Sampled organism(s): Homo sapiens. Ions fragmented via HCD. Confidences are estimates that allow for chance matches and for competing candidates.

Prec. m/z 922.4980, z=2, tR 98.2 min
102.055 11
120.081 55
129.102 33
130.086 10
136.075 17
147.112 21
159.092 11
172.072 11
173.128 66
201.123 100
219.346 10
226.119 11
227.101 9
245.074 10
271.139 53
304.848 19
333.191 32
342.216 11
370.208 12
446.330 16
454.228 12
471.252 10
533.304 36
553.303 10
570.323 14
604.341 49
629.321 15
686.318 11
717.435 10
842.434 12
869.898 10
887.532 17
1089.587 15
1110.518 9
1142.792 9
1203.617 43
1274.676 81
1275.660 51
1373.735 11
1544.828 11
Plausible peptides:
1) SLVGNVANSDGLIASLWK (99%)
Mods: none; Theoretical neutral mass: 1842.9840 Da; Explained intensity: 73%; Taxon: Homo sapiens; Observed mass: 1842.981 Da; Residues whose order the peaks leave open: S1-L2, G4-N5, G11-L12, S15-L16
Ions assigned: 201.123 -> b2, 1274.676 -> y12, 173.128 -> a2, 271.139 -> int VGN, 604.341 -> y5, 1203.617 -> y11, 533.304 -> y4, 129.102 -> y1-H2O, 333.191 -> y2, 147.112 -> y1, 887.532 -> y8, 629.321 -> y12-NH3++, 1089.587 -> y10, 570.323 -> b6, 454.228 -> b5-NH3, 842.434 -> b9, 370.208 -> int VGNV, 1544.828 -> y15, 172.072 -> int GN, 1373.735 -> y13, 159.092 -> imm W, 471.252 -> b5, 553.303 -> b6-NH3, 130.086 -> y1-NH3, 717.435 -> y6